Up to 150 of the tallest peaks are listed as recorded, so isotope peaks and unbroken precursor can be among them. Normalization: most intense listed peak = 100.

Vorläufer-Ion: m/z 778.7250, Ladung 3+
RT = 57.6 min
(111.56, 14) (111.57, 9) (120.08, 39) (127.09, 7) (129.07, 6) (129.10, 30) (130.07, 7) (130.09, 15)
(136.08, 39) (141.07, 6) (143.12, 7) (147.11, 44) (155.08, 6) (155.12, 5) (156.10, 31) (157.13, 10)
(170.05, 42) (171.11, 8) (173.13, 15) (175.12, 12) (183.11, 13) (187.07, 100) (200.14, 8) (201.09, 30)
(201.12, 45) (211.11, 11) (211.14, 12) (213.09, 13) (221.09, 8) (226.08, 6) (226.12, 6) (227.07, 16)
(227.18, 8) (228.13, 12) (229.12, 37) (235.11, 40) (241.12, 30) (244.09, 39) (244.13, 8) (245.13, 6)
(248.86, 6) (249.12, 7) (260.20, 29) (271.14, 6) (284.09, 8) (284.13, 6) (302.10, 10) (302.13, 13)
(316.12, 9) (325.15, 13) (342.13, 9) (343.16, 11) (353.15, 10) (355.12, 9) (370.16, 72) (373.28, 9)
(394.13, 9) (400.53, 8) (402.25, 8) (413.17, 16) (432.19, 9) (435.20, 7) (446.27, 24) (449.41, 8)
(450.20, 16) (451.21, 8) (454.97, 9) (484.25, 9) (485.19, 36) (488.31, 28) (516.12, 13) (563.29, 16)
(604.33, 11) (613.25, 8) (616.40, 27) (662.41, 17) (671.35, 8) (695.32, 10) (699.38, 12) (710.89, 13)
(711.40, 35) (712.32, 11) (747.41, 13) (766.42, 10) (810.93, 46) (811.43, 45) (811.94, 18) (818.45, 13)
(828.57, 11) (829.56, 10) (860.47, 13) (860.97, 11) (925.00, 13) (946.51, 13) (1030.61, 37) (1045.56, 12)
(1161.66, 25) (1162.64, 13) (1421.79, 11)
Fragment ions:
- 129.10: y1-H2O
- 130.09: y1-NH3
- 147.11: y1
- 157.13: a2
- 260.20: y2
- 284.09: GED-H2O internal
- 284.13: AET-H2O internal
- 302.10: GED internal
- 302.13: AET internal
- 373.28: y3
- 488.31: y4
- 616.40: y5
- 710.89: y13++
- 766.42: y14-H2O++
- 810.93: y15++
- 811.43: y15++ isotope
- 811.94: y15++ 2nd isotope
- 828.57: y7
- 860.47: y16++
- 860.97: y16++ isotope
- 925.00: y17++
- 1030.61: y9
- 1161.66: y10
Ranking:
#1 ALGEDQ(deam)VAETSAMSDVLKDILK	0.75
#2 ALGEDQVAETSAMSDVLKDILK with an M+1 precursor	0.10
Deamidation and a 13C precursor both add about 1 Da.
Protein: C2 domain-containing protein 2 (C2CD2, Q9Y426) | Protein positions: 196-217 | Observed mass: 2333.153 Da

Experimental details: Sample from Homo sapiens. Cleaved with trypsin. The method of fragmentation was HCD.